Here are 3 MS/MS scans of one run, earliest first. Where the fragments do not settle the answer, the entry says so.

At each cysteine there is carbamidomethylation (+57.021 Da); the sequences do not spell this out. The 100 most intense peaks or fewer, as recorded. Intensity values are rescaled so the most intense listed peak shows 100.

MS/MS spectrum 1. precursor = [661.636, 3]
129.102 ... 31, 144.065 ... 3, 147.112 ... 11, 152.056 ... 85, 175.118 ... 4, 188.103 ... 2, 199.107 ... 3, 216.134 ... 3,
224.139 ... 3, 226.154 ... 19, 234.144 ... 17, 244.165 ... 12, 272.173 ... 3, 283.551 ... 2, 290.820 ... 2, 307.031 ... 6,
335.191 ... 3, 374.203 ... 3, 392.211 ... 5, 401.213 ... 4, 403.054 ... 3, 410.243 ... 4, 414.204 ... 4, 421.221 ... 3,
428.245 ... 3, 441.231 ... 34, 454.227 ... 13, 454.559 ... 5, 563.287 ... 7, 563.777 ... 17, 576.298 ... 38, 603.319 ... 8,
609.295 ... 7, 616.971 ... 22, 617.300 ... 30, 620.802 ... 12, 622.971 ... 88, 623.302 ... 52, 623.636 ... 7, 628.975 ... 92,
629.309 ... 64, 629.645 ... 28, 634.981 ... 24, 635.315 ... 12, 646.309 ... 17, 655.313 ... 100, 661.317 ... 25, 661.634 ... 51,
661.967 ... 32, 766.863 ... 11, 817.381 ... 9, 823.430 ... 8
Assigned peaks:
y1: 147.112
y2: 234.144
y3: 335.191
y4: 392.211
y6: 576.298
b7^2+: 441.231
b12^2+: 620.802
y1-18: 129.102
y2-18: 216.134
y4-18: 374.203
b13-98^2+: 655.313
p-98^3+: 628.975
p^3+: 661.634
p-98^3+ 13C: 629.309
p-98^3+ 13C2: 629.645
p^3+ 13C: 661.967
Best hit: RVQRPEDASGGSS(ph)PSGTSK (fairly confident)
PTMs: phosphorylation on S13
Monoisotopic mass: 1981.8855 Da
Protein match: Ena/VASP-like protein (EVL, Q9UI08)
Location: 234-252
Order not shown by the fragments: R1-D7, A8-S12, P14-S15

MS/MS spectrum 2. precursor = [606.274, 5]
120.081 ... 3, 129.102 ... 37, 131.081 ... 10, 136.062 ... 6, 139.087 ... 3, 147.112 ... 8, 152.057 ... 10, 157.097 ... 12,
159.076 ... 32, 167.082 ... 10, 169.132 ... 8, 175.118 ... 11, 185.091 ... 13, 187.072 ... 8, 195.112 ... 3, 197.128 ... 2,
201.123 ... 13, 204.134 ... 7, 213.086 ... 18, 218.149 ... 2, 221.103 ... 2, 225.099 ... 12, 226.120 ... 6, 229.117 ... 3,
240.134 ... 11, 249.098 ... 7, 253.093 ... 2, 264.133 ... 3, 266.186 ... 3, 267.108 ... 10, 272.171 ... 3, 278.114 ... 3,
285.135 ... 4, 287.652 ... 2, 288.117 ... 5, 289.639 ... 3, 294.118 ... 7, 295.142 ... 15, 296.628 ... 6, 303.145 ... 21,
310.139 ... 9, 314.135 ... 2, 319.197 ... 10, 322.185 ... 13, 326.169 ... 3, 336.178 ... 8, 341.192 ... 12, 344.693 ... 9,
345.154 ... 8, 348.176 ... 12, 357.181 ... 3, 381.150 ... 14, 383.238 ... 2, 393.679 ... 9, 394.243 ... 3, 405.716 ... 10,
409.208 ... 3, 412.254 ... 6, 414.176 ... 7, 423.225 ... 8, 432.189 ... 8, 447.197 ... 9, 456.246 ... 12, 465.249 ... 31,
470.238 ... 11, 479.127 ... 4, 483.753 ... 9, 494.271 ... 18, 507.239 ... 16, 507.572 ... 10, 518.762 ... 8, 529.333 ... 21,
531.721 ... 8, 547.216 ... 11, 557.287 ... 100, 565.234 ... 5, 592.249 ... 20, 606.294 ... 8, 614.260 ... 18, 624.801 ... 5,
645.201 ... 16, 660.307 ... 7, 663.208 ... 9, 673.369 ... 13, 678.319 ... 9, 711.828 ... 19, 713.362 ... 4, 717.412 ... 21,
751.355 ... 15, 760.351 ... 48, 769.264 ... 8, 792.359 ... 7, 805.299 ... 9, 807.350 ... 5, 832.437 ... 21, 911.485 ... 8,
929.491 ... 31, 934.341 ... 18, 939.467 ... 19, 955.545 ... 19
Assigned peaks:
y1: 147.112
y2: 204.134
y3: 341.192
y6: 713.362
y6^2+: 357.181
b2: 159.076
b3: 288.117
y1-18: 129.102
y6-18^2+: 348.176
y13-98^2+: 711.828
y14-98^2+: 760.351
b10-18^2+: 507.239
a2: 131.081
Best hit: TGEPSPPHDILHEPPDVVS(ph)DDEKDHGK (leaning); TGEPS(ph)PPHDILHEPPDVVSDDEKDHGK (doubtful)
Protein match: RalA-binding protein 1 (RALBP1, Q15311)
Location: 44-70

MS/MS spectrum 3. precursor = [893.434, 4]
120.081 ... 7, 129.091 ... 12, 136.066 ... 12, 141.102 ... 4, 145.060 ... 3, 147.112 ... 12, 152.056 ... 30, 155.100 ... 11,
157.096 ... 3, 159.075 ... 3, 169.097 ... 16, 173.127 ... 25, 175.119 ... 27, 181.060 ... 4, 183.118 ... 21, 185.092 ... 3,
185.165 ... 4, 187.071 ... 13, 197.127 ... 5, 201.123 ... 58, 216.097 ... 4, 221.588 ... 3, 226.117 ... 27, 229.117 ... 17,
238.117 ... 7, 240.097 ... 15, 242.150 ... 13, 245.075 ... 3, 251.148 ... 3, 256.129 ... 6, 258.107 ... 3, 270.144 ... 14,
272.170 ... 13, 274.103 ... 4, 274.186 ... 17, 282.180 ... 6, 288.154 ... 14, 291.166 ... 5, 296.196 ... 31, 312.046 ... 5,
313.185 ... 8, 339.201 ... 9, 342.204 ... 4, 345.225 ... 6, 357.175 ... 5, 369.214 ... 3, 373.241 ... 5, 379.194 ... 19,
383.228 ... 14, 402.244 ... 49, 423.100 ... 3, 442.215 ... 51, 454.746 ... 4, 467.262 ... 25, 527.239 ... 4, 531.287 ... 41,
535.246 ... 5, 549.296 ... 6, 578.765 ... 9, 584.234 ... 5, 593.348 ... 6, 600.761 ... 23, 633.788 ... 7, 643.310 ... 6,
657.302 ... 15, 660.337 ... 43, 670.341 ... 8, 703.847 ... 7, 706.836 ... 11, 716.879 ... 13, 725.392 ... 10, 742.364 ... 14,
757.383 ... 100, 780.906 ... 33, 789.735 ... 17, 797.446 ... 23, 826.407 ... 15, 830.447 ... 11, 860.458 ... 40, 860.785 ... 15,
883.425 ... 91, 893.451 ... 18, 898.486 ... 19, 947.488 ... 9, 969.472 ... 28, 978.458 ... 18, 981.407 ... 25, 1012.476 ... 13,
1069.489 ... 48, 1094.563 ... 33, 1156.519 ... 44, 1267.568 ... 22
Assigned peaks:
y1: 175.119
y2: 274.186
y3: 345.225
y4: 402.244
y5: 531.287
y6: 660.337
y7: 757.383
y7^2+: 379.194
y9: 981.407
y11^2+: 584.234
b2: 201.123
b16^2+: 860.458
y6-17: 643.310
y8-98: 826.407
y9-98: 883.425
y9-98^2+: 442.215
y10-98: 1012.476
y11-98: 1069.489
y11-98^2+: 535.246
y12-98: 1156.519
y12-98^2+: 578.765
b3-18: 296.196
b4-18: 383.228
a2: 173.127
internal PA-28: 141.102
internal SG: 145.060
internal SP-28: 157.096
internal DA-28: 159.075
internal PA: 169.097
internal SP: 185.092
internal DA: 187.071
internal QS: 216.097
internal PQ: 226.117
internal VE: 229.117
internal SPA-18: 238.117
internal EQ-18: 240.097
internal LQ: 242.150
internal LH: 251.148
internal SPA: 256.129
internal EQ: 258.107
internal SLS-18: 270.144
internal SGE: 274.103
internal PAL: 282.180
internal SLS: 288.154
internal ALQ: 313.185
internal PQL: 339.201
internal LQD: 357.175
internal LSPA: 369.214
internal PQLQ: 467.262
immonium F: 120.081
Best hit: LSLSPALQDALHTFPQLQVEQSGEGS(ph)PEEGAVR (fairly confident)
PTMs: phosphorylation on S26
Monoisotopic mass: 3569.7039 Da
Protein match: Proline-rich protein 12 (PRR12, Q9ULL5)
Location: 1900-1932
Order not shown by the fragments: L1-S2, L3-Q16, L17-S22, G23-E24, G25-S26

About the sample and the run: The sample was sourced from Homo sapiens. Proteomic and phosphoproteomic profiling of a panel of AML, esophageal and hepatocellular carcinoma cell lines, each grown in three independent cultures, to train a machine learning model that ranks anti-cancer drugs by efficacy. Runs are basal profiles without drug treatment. Sample conditions: material: cancer cell line. The proteins underwent trypsin digestion. The instrument used was Q Exactive Plus.